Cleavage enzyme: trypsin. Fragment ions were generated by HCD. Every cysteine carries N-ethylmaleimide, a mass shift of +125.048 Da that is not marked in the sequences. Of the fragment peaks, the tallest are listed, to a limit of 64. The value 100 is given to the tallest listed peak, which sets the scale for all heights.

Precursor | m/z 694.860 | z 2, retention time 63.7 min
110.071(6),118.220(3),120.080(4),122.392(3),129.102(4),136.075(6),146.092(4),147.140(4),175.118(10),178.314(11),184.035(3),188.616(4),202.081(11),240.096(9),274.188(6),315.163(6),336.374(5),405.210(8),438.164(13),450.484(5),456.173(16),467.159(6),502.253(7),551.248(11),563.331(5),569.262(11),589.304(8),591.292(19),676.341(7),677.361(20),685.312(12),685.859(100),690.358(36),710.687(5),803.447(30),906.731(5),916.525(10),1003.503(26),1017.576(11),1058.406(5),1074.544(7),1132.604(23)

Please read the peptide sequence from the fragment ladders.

The precursor appears at m/z 694.860 with charge 2+; its neutral mass is 1387.705 Da.

Reading from the C-terminal end, the y series starts at water plus a proton (19.018):
y1 175.118: +156.100 = R
y3 405.210: +230.092 = a mass that would fit E + T, or M + V
y4 591.292: +186.082 = W
y5 690.358: +99.066 = V
y6 803.447: +113.089 = L/I
y7 916.525: +113.078 = L/I
y8 1017.576: +101.051 = T
y9 1132.604: +115.028 = D
Mass difference, last y ion to MH+: 256.11 = tentatively Q + Q

Together the steps give [256.11 Da]DTLLVW[230.092 Da]R, with each open stretch written as its mass. L stands for leucine or isoleucine, which have the same mass.

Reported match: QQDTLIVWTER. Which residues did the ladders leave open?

256.11: QQ, 256.117 by calculation
230.092: TE, 230.090 by calculation
The peptide's calculated mass is 1387.710 Da.

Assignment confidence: confident
What each peak is:
  175.12 y1+
  405.21 y3+
  591.29 y4+
  690.36 y5+
  803.45 y6+
  916.53 y7+
  1017.58 y8+
  1132.60 y9+
  240.10 b2-NH3+
  456.17 b4-NH3+
  569.26 b5-NH3+
  685.86 prec-H2O++